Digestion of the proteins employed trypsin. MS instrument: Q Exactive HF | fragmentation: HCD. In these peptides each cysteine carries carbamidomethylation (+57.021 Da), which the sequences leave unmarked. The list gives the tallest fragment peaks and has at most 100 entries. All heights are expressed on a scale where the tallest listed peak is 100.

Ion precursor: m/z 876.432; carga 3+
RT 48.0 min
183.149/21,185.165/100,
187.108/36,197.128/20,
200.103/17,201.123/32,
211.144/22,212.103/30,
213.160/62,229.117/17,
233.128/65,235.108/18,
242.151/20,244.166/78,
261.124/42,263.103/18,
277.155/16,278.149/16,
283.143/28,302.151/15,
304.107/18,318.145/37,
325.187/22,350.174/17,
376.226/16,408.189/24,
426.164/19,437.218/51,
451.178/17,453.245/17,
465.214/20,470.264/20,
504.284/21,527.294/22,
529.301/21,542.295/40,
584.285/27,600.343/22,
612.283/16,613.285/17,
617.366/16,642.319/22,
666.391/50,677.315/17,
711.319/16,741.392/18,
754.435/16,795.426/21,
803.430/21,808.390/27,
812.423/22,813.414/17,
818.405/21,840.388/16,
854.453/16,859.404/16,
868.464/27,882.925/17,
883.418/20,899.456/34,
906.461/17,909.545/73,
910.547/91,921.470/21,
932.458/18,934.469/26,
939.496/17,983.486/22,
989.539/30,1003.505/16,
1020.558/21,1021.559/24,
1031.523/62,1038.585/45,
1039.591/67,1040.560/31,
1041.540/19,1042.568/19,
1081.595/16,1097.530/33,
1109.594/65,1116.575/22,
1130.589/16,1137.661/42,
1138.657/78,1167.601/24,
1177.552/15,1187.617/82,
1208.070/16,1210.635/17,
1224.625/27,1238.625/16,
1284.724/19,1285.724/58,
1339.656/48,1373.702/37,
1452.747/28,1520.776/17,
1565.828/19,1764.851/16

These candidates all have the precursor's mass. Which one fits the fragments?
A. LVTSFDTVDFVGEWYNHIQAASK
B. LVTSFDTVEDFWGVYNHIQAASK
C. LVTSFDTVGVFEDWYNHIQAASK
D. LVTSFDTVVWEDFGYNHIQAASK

B fits best. Ion types: b and y; matched: 12 for A, 16 for B, 11 for C and 11 for D.

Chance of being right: 0.99
Fragment ions: a_2 at 185.165, y_11 at 1187.617, b_2 at 213.160, y_9 at 1031.523, y_12 at 1373.702, y_8 at 868.464, y_6-NH3 at 600.343, y_5 at 504.284, y_14^2+ at 818.405, y_16^2+ at 932.458, y_13 at 1520.776, y_15^2+ at 882.925, y_21^2+ at 1208.070, y_10 at 1130.589, y_6 at 617.366, y_7 at 754.435, y_4 at 376.226, y_15 at 1764.851
Probable co-eluting peptide: FGPYFVEPVIAGLDPK (2+, m/z 874.97): y_2 at 244.166, b_3 at 302.151, b_4 at 465.214, y_5 at 529.301, b_5 at 612.283, y_9 at 909.545, y_10 at 1038.585, y_11 at 1137.661, y_12 at 1284.724